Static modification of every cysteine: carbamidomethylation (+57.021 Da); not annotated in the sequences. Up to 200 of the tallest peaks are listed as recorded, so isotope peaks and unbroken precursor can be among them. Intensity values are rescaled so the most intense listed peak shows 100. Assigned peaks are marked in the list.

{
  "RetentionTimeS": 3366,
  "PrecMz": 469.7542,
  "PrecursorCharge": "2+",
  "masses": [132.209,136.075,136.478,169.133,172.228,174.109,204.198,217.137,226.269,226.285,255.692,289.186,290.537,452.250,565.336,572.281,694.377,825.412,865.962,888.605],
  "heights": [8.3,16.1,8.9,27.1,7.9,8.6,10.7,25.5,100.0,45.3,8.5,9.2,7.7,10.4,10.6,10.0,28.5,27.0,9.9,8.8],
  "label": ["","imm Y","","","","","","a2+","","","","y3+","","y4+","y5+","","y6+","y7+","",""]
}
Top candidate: IMELYAAK
Confidence: confident
Modified residues: none
Formula: C43H71N9O12S
Intensity explained: 33%
Bond coverage: 5 of 7
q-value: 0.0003
Protein: Transaldolase (CHLRE_01g032650v5, A0A2K3E6V1)
Order taken from the database: A6-K8

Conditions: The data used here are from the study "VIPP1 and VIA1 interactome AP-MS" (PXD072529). The study covers Synechocystis sp. PCC 6803 and Chlamydomonas reinhardtii. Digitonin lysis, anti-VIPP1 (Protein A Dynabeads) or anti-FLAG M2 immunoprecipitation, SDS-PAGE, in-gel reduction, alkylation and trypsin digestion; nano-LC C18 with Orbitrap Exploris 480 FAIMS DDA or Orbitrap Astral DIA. Conditions of this sample: extract: co-immunoprecipitation eluate, in-gel trypsin digest. Protein digestion was performed with trypsin. Fragmentation method: HCD.